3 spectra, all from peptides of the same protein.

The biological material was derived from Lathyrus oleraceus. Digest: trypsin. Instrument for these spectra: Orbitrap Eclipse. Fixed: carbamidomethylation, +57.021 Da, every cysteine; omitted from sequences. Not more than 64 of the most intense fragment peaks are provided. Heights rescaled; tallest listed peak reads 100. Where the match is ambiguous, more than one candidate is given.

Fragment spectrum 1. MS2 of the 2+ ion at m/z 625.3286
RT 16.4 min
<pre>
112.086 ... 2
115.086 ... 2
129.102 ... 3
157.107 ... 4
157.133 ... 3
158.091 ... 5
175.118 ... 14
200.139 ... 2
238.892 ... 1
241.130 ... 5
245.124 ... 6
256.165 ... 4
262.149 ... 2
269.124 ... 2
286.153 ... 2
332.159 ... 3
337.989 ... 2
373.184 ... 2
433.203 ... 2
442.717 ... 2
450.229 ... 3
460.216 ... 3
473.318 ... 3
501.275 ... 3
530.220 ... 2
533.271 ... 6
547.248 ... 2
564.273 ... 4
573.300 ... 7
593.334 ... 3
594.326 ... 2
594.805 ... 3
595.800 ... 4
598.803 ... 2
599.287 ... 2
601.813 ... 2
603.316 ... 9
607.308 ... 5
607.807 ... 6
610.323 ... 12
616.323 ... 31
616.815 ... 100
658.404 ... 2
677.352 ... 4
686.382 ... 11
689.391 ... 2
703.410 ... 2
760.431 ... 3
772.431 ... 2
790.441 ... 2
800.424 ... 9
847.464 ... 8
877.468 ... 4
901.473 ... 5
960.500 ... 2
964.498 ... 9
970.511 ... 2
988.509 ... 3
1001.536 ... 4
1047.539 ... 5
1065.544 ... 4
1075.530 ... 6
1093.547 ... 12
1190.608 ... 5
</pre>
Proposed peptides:
  RESSILNTSSR, 99%
Interpreted peaks: 175.118 = y1; 262.149 = y2; 450.229 = y4; 564.273 = y5; 677.352 = y6; 790.441 = y7; 877.468 = y8; 964.498 = y9; 1093.547 = y10; 286.153 = b2; 373.184 = b3; 460.216 = b4; 573.300 = b5; 686.382 = b6; 800.424 = b7; 901.473 = b8; 988.509 = b9; 1075.530 = b10; 157.107 = y1-H2O; 158.091 = y1-NH3; 245.124 = y2-NH3; 332.159 = y3-NH3; 433.203 = y4-NH3; 547.248 = y5-NH3; 772.431 = y7-H2O; 269.124 = b2-NH3; 970.511 = b9-H2O; 1047.539 = a10; 616.323 = precursor-H2O 2+; 616.815 = precursor-NH3 2+; 112.086 = Imm-R-NH3

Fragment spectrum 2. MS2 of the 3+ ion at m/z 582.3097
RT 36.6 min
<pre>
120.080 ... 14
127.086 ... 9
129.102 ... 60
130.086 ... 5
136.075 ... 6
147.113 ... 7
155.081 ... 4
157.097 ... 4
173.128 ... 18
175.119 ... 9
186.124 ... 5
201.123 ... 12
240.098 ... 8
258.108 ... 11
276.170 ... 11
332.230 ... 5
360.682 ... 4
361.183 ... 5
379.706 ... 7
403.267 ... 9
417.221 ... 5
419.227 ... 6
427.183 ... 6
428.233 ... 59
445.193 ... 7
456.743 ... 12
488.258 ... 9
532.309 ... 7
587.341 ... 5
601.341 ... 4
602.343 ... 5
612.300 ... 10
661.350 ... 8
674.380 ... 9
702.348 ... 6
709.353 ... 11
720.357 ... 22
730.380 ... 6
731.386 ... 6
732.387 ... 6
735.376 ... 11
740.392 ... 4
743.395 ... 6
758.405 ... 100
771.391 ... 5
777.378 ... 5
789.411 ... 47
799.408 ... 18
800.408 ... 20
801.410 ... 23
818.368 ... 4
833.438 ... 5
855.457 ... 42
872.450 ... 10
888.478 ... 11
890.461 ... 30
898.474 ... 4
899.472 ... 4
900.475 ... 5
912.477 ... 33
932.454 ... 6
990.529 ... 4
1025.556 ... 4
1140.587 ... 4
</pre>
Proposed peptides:
  FKTVEDLGPPEEAGKK, 99%
Interpreted peaks: 147.113 = y1; 332.230 = y3; 403.267 = y4; 532.309 = y5; 661.350 = y6; 758.405 = y7; 379.706 = y7 2+; 855.457 = y8; 428.233 = y8 2+; 912.477 = y9; 456.743 = y9 2+; 1025.556 = y10; 1140.587 = y11; 735.376 = y14 2+; 276.170 = b2; 720.357 = b6; 360.682 = b6 2+; 833.438 = b7; 417.221 = b7 2+; 890.461 = b8; 129.102 = y1-H2O; 130.086 = y1-NH3; 740.392 = y7-H2O; 419.227 = y8-H2O 2+; 702.348 = b6-H2O; 872.450 = b8-H2O; 127.086 = internal GP-CO; 155.081 = internal GP; 173.128 = internal TV-CO; 186.124 = internal GK; 201.123 = internal TV; 240.098 = internal EAG-H2O; 258.108 = internal EAG; 427.183 = internal PEEA; 445.193 = internal TVED; 612.300 = internal PEEAGK; 120.080 = Imm-F

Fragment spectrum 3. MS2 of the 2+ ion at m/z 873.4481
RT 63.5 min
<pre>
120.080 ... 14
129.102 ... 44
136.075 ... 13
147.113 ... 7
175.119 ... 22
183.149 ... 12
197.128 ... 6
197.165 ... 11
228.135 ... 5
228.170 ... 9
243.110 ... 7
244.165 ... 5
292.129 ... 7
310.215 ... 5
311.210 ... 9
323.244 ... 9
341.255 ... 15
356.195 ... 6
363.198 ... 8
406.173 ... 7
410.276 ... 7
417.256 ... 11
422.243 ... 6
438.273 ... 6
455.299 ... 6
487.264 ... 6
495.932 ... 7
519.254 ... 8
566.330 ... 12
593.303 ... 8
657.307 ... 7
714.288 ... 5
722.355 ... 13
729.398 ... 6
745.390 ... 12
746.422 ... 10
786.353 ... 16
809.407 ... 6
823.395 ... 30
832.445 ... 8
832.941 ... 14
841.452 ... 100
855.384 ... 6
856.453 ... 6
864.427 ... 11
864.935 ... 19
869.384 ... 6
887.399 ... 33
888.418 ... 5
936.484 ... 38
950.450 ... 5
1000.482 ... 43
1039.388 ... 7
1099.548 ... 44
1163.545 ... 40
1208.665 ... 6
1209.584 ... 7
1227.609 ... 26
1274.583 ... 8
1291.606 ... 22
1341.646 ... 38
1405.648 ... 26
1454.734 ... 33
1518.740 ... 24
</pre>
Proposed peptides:
  KVLNQYLTEFM(+15.99)STR, 99%
Interpreted peaks: 175.119 = y1; 363.198 = y3; 657.307 = y5; 786.353 = y6; 887.399 = y7; 1000.482 = y8; 1163.545 = y9; 1291.606 = y10; 1405.648 = y11; 1518.740 = y12; 809.407 = y13 2+; 228.170 = b2; 341.255 = b3; 455.299 = b4; 746.422 = b6; 593.303 = y5-CH4SO; 722.355 = y6-CH4SO; 823.395 = y7-CH4SO; 869.384 = y7-H2O; 936.484 = y8-CH4SO; 1099.548 = y9-CH4SO; 1227.609 = y10-CH4SO; 1274.583 = y10-NH3; 1341.646 = y11-CH4SO; 1454.734 = y12-CH4SO; 323.244 = b3-H2O; 438.273 = b4-NH3; 566.330 = b5-NH3; 729.398 = b6-NH3; 841.452 = precursor-CH4SO 2+; 864.935 = precursor-NH3 2+; 228.135 = internal LN; 243.110 = internal NQ; 292.129 = internal QY; 356.195 = internal LNQ; 406.173 = internal NQY; 120.080 = Imm-F; 136.075 = Imm-Y

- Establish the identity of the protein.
  PsbP domain-containing protein 1 (KIW84_030677, A0A9D5AUA0, Pisum sativum).

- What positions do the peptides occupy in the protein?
  FKTVEDLGPPEEAGKK (122-137), KVLNQYLTEFMSTR (137-150), RESSILNTSSR (155-165).

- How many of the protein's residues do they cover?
  Coverage = 40/250 residues = 16%.